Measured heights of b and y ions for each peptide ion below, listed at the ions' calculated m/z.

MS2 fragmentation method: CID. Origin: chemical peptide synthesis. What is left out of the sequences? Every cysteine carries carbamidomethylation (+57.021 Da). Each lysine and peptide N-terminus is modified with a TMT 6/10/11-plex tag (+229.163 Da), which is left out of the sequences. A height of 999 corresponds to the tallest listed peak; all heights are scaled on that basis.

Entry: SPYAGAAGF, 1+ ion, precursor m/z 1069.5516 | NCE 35
317.2022 70 b1
414.2550 10 b2
493.2405 40 y6
577.3184 240 b3
648.3555 420 b4
705.3769 370 b5
753.3566 589 y8
776.4140 909 b6
847.4511 999 b7
904.4726 549 b8

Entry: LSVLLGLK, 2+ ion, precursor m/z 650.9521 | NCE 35
343.2543 260 b1
376.2757 390 y1
386.7783 10 y5^2
430.2863 430 b2
489.3598 140 y2
529.3547 789 b3
546.3813 979 y3
642.4388 759 b4
659.4653 569 y4
755.5228 589 b5
772.5494 999 y5
812.5443 180 b6
871.6178 250 y6
925.6284 240 b7
958.6498 569 y7

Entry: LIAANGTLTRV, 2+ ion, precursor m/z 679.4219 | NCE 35
274.1874 10 y2
343.2543 739 b1
375.2350 30 y3
456.3383 559 b2
488.3191 40 y4
527.3754 440 b3
589.3668 40 y5
598.4125 320 b4
620.8824 480 b10^2
646.3882 170 y6
712.4555 190 b5
760.4312 220 y7
769.4769 130 b6
831.4683 390 y8
870.5247 300 b7
902.5054 919 y9
983.6087 160 b8
1015.5895 999 y10
1084.6564 110 b9

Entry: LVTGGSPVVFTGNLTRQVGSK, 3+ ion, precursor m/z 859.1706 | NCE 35
343.2543 210 b1
376.2757 80 y1
442.3227 180 b2
463.3078 40 y2
502.8062 10 y7^2
520.3292 170 y3
543.3704 90 b3
559.3481 10 y8^2
600.3918 60 b4
616.3696 10 y9^2
619.3976 70 y4
657.4133 70 b5
695.4042 40 y11^2
744.4453 210 b6
747.4562 90 y5
768.9384 80 y12^2
818.4726 70 y13^2
841.4981 80 b7
868.0068 20 y14^2
903.5573 30 y6
915.0278 60 b16^2
916.5332 240 y15^2
940.5665 150 b8
960.0493 110 y16^2
979.0571 80 b17^2
988.5599 190 y17^2
1004.6050 40 y7
1017.0707 460 y18^2
1028.5913 110 b18^2
1039.6349 130 b9
1057.1021 50 b19^2
1067.5945 999 y19^2
1100.6180 70 b20^2
1117.6891 909 y8
1186.7034 60 b10
1231.7321 20 y9
1287.7510 30 b11
1288.7534 60 y10
1344.7725 10 b12
1389.8011 50 y11
1458.8154 20 b13
1536.8695 50 y12
1571.8994 10 b14
1635.9380 20 y13
1832.0592 20 y15

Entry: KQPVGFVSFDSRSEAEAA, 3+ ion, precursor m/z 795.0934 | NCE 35
294.2177 60 b1^2
358.2470 150 b2^2
406.7733 50 b3^2
456.3076 270 b4^2
484.8183 250 b5^2
490.2144 10 y5
541.7411 10 y10^2
558.3525 609 b6^2
577.2464 50 y6
585.2571 10 y11^2
587.4281 180 b1
607.8867 360 b7^2
634.7913 30 y12^2
651.4027 230 b8^2
708.3255 40 y13^2
715.4867 270 b2
724.9370 100 b9^2
733.3475 70 y7
736.8362 110 y14^2
782.4504 839 b10^2
786.3704 40 y15^2
812.5394 10 b3
820.3795 999 y8
825.9664 50 b11^2
834.8969 30 y16^2
898.9261 10 y17^2
904.0170 50 b12^2
911.6078 80 b4
935.4065 90 y9
947.5330 30 b13^2
968.6293 50 b5
1012.0543 110 b14^2
1047.5729 100 b15^2
1082.4749 80 y10
1112.0941 230 b16^2
1115.6978 240 b6
1147.6127 30 b17^2
1169.5070 280 y11
1214.7661 20 b7
1268.5753 100 y12
1301.7982 10 b8
1415.6438 40 y13
1472.6652 130 y14
1563.8936 20 b10
1571.7336 10 y15
1668.7864 50 y16

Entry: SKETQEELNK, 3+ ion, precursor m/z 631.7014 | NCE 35
245.6630 58 y2^2
302.2050 23 y3^2
317.2022 46 b1
337.7337 46 b2^2
366.7263 12 y4^2
376.2757 488 y1
402.2550 290 b3^2
431.2476 46 y5^2
452.7788 105 b4^2
490.3187 418 y2
516.8081 441 b5^2
545.8007 93 y7^2
581.3294 743 b6^2
603.4027 999 y3
610.3220 337 y8^2
645.8507 999 b7^2
674.4601 58 b2
702.3928 476 b8^2
732.4453 360 y4
759.4142 418 b9^2
788.9510 139 y9^2
803.5027 58 b3
861.4879 453 y5
904.5504 116 b4
989.5465 58 y6
1032.6090 81 b5
1090.5941 105 y7
1161.6516 23 b6
1290.6942 23 b7
1403.7782 23 b8

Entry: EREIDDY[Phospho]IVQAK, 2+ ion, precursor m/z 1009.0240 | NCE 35
359.2128 120 b1
376.2757 240 y1
447.3128 150 y2
515.3139 90 b2
515.7804 20 y6^2
575.3714 180 y3
615.7657 30 b7^2
644.3565 100 b3
672.3077 30 b8^2
674.4398 140 y4
721.8419 20 b9^2
751.8707 20 y10^2
757.4406 170 b4
785.8712 20 b10^2
787.5239 70 y5
821.3898 30 b11^2
829.9213 170 y11^2
872.4675 999 b5
987.4944 949 b6
1030.5536 629 y6
1145.5806 689 y7
1230.5242 50 b7
1260.6074 120 y8
1343.6082 60 b8
1373.6915 100 y9
1442.6766 140 b9
1502.7341 20 y10
1570.7352 110 b10
1641.7723 110 b11
1658.8352 20 y11

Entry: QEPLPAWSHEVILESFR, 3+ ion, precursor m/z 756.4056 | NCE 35
322.1874 20 y2
358.2288 50 b1
409.2194 210 y3
487.2714 250 b2
538.2620 220 y4
584.3242 50 b3
608.8196 100 y10^2
638.3378 150 b9^2
651.3461 350 y5
697.4082 699 b4
701.8593 130 y11^2
702.8591 999 b10^2
764.4301 480 y6
785.9042 160 y13^2
808.9354 260 b12^2
842.4463 10 y14^2
863.4985 759 y7
865.4981 689 b6
890.9727 160 y15^2
929.9987 110 b14^2
955.4940 20 y16^2
973.5147 20 b15^2
992.5411 569 y8
1047.0490 20 b16^2
1051.5774 250 b7
1129.6000 220 y9
1138.6094 290 b8
1216.6321 190 y10
1402.7114 40 y11
1404.7109 10 b10
1473.7485 20 y12
1570.8013 30 y13

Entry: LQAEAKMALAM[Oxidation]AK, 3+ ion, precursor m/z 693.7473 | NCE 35
447.3128 250 y2
550.3474 500 b6^2
615.8677 749 b7^2
651.3862 749 b8^2
665.3854 500 y4
671.3926 250 b4
707.9282 999 b9^2
743.4468 999 b10^2